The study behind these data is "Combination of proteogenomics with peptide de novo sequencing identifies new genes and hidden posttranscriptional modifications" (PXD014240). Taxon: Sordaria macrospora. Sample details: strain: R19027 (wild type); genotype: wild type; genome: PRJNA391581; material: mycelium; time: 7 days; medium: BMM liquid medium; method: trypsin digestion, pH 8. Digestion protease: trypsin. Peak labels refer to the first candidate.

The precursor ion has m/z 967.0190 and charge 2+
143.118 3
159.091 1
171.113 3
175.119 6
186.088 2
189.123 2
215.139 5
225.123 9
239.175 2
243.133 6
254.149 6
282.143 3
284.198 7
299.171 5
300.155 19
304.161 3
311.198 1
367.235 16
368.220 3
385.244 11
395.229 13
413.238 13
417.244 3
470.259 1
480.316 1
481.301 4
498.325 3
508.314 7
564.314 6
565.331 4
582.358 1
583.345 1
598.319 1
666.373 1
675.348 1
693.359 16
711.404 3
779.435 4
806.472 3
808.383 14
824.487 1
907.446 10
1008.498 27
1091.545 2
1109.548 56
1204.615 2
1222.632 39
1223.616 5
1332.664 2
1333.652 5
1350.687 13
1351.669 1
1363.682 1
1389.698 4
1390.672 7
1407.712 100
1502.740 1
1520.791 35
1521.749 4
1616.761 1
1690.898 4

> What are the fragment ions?
143.118 → int. LG-28
171.113 → int. LG
175.119 → y1
186.088 → int. GQ
215.139 → a2
225.123 → b2-18
243.133 → b2
282.143 → b3-18
284.198 → int. LGL
299.171 → int. LGQ
300.155 → b3
304.161 → y2
385.244 → a4
395.229 → b4-18
413.238 → b4
417.244 → y3
508.314 → b5-18
564.314 → y4
565.331 → b6-18
583.345 → b6
675.348 → y5-18
693.359 → y5
711.404 → b7
806.472 → b8-18
808.383 → y6
824.487 → b8
907.446 → y7
1008.498 → y8
1091.545 → y9-18
1109.548 → y9
1204.615 → y10-18
1222.632 → y10
1333.652 → y11-17
1350.687 → y11
1389.698 → y12-18
1390.672 → y12-17
1407.712 → y12
1520.791 → y13
1690.898 → y15

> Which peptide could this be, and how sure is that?
ELGLLGQLTTVDEFLER (99%)

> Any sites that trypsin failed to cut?
None present.

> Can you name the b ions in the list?
b2, b3, b4, b6, b7 and b8.